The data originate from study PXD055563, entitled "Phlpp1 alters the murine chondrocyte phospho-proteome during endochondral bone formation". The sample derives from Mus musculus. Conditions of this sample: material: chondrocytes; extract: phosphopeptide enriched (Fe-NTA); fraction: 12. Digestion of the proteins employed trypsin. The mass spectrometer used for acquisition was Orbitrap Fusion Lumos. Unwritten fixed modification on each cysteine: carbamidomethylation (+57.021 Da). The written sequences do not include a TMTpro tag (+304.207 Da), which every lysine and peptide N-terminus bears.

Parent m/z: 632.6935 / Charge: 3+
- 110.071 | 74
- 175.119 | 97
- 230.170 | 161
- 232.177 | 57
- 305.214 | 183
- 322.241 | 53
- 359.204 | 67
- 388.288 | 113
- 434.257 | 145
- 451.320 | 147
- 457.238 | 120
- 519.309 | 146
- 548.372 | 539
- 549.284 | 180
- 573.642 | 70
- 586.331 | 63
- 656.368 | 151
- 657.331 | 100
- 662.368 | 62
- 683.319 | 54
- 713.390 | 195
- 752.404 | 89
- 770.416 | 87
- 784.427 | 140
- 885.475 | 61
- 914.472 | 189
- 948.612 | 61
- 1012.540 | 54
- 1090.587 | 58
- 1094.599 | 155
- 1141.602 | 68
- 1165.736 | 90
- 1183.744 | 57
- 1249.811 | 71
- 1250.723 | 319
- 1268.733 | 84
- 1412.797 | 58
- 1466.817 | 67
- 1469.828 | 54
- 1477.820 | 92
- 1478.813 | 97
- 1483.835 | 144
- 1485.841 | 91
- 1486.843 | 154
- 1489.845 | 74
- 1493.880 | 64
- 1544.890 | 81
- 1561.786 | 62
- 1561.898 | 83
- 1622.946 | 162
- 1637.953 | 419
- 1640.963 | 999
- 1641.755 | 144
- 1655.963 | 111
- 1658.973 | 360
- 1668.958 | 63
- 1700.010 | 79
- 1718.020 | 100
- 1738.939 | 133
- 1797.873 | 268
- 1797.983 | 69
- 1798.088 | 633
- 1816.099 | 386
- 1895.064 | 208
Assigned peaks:
y(1)	451.32
y(2)	548.37
b(1)	434.26
b(2)	549.28
b(3)	662.37
y(6)-H3PO4	1249.81
b(6)-H3PO4	1250.72
whole tag	305.21
Possible sequences:
1. EDLSKS(+79.97)PK (85%)
2. EDLS(+79.97)KSPK (15%)
Precursor mass error: -0.0 ppm | Intensity explained: 17% | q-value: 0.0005 | From protein: Rho guanine nucleotide exchange factor 7 (Arhgef7, Q9ES28) | Organism: Mus musculus